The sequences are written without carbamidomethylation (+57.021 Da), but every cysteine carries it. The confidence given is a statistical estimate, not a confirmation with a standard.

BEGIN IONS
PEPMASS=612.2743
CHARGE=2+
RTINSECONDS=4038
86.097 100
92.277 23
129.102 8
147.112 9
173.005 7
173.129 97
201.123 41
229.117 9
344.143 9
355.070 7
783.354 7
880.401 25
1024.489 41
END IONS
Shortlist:
- IDDPSSFDAEK, probability 90%
Modifications: none
Molecular formula: C52H78N12O22
Precursor error: -1.1 ppm
Cleavages seen: 4 of 10
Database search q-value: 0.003
From protein: NADH dehydrogenase [ubiquinone] flavoprotein 1, mitochondrial (THAPSDRAFT_29850, B8CBG7)
Position in protein: 459-469
Fragment assignments:
mz,ion
86.10,immonium L/I
129.10,y1-18
147.11,y1
201.12,a2
229.12,b2
344.14,b3
783.35,y7
880.40,y8

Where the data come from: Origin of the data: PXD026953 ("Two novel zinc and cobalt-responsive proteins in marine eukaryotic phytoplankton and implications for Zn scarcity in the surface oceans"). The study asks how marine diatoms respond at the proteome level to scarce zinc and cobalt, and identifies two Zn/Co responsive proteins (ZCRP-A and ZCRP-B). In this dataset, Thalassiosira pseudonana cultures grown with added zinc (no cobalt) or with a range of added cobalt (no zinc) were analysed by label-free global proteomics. Proteolysis: trypsin. The data come from Q Exactive.